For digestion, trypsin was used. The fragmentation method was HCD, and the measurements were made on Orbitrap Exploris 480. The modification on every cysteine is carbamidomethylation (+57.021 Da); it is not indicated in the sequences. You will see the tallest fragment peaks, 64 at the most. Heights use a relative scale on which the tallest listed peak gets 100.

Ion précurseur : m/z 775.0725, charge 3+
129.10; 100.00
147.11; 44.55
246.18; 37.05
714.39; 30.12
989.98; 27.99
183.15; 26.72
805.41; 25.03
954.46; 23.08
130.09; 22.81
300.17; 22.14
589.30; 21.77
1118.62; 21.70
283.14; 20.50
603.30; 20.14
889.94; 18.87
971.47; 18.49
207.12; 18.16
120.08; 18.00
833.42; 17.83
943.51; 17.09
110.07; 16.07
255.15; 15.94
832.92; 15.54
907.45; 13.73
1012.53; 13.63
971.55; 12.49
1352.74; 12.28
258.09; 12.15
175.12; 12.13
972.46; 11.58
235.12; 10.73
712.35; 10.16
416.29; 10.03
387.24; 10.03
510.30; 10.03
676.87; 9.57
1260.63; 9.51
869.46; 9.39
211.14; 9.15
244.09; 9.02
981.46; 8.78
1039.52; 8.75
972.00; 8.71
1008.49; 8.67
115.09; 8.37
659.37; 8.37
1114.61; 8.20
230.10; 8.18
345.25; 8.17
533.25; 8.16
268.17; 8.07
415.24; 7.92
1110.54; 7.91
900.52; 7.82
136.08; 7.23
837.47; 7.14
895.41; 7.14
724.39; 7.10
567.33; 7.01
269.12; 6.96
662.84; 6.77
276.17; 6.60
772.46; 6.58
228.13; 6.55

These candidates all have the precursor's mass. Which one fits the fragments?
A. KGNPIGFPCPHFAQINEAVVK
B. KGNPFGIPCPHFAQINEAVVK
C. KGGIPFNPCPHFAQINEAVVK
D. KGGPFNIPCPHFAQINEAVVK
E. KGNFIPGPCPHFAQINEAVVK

KGNPIGFPCPHFAQINEAVVK, candidate A. Ion matches (b and y): 26 for A, 23 for B, 21 for C, 21 for D and 23 for E.

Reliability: very high, 99%
Explained peaks:
  110.07 imm. H
  120.08 imm. F
  129.10 y1-H2O
  130.09 y1-NH3
  147.11 y1
  183.15 internal PI-CO
  207.12 internal PH-CO
  211.14 internal PI
  228.13 internal IN
  230.10 internal PC-CO
  235.12 internal PH
  244.09 internal NE
  246.18 y2
  258.09 internal PC
  268.17 internal PIG
  269.12 internal GNP
  283.14 b3-NH3
  300.17 b3
  345.25 y3
  415.24 internal PIGF
  416.29 y4
  510.30 b5
  567.33 b6
  603.30 b11++
  659.37 y6
  676.87 y12++
  712.35 b13++
  714.39 b7
  772.46 y7
  805.41 y14++
  832.92 b15++
  833.42 b15++ 13C
  889.94 b16++
  900.52 y8
  907.45 y16++
  954.46 b17++
  971.47 b9
  971.55 y9
  989.98 b18++
  1012.53 y18++
  1039.52 b19++
  1118.62 y10
  1352.74 y12